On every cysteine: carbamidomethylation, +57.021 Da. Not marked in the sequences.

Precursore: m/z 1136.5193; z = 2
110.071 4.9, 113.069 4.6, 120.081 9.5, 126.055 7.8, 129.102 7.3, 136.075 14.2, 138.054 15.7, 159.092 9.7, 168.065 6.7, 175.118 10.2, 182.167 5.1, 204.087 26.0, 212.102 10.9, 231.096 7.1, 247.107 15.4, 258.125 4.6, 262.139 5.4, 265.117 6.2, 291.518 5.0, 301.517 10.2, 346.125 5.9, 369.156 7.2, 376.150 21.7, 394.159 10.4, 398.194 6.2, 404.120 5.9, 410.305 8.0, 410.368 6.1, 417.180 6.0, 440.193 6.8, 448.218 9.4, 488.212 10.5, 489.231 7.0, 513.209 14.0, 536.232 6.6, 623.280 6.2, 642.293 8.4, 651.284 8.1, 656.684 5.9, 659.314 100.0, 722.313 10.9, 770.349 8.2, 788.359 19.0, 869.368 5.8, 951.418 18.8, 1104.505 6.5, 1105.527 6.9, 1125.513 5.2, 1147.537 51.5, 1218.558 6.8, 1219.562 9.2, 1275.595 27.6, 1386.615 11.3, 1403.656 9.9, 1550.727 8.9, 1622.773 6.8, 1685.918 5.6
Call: YTEWAAFQGAPVYQ(+0.98)PNWDK
ID confidence: confident
Chemical formula: C108H142N24O31
Theoretical neutral mass: 2271.0273 Da
Mass error: -1.4 ppm
Bond coverage: 12 of 18
Protein: Sulfatase N-terminal domain-containing protein (DPMN_111263, A0A9D4KDY8)
Protein positions: 403-421
Order not shown by the fragments: Y1-T2, W4-A5, G9-A10, P11-V12, P15-N16, D18-K19
Labelled peaks: F immonium 120.081, y1-H2O+ 129.102, Y immonium 136.075, W immonium 159.092, PN internal 212.102, TE internal 231.096, b2-H2O+ 247.107, WA internal 258.125, y2+ 262.139, b2+ 265.117, b3-H2O+ 376.150, b3+ 394.159, y3+ 448.218, TEWA internal 488.212, PVYQ(+0.98) internal 489.231, PNWD internal 513.209, a5+ 623.280, y5-NH3+ 642.293, b5+ 651.284, y5+ 659.314, b6+ 722.313, y6-H2O+ 770.349, y6+ 788.359, y7+ 951.418, y9+ 1147.537, y11+ 1275.595, y12-NH3+ 1386.615, y12+ 1403.656, y13+ 1550.727

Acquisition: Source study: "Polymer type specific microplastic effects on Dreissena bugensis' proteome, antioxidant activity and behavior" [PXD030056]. Sample: Dreissena rostriformis bugensis. Experimental condition: material: digestive gland. For digestion, trypsin was used. The mass spectrometer used for acquisition was Q Exactive HF-X.